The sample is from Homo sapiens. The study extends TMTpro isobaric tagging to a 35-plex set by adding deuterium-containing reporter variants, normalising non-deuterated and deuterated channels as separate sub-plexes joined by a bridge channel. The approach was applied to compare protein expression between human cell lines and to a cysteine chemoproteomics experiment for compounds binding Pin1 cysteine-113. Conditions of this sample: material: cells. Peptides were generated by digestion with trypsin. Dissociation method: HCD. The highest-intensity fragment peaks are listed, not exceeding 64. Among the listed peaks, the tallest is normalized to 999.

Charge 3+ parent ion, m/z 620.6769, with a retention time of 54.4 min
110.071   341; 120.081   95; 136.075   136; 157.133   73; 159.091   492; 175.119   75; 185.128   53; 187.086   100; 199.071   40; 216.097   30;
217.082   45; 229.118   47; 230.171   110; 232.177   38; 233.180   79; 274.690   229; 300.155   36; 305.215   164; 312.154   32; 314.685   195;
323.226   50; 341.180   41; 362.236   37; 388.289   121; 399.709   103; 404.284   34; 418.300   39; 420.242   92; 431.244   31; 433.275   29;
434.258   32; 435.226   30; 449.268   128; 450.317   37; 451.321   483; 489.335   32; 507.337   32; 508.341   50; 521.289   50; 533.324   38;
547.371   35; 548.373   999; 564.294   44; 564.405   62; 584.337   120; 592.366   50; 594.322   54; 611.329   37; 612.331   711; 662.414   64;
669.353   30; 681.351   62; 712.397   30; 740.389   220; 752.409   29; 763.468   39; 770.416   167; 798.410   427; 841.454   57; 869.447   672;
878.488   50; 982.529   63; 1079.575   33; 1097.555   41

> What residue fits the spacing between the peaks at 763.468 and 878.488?
Taking the difference yields 115.020, in agreement with aspartate (D), residue mass 115.027.

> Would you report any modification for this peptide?
Yes, it has a TMTpro tag on the N-terminus and a TMTpro tag on K11.

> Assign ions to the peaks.
| m/z | ion |
|---|---|
| 136.075 | imm. Y |
| 157.133 | internal-AI-CO |
| 159.091 | imm. W |
| 185.128 | internal-AI |
| 199.071 | internal-DT-H2O |
| 216.097 | internal-TN |
| 217.082 | internal-DT |
| 229.118 | internal-ID |
| 274.690 | y2++ |
| 300.155 | internal-AID |
| 305.215 | whole tag |
| 362.236 | b1+ |
| 449.268 | b2+ |
| 451.321 | y1+ |
| 548.373 | y2+ |
| 584.337 | a3+ |
| 594.322 | b3-H2O+ |
| 612.331 | b3+ |
| 662.414 | y3+ |
| 763.468 | y4+ |
| 770.416 | a4+ |
| 798.410 | b4+ |
| 841.454 | a5+ |
| 869.447 | b5+ |
| 878.488 | y5+ |
| 982.529 | b6+ |
| 1097.555 | b7+ |

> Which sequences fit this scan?
* (tmtpro)-GSYWAIDTNPK(tmtpro) - firm

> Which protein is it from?
Forkhead box protein J3 (FOXJ3, Q9UPW0), residues 149 to 159.

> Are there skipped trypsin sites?
Zero missed sites.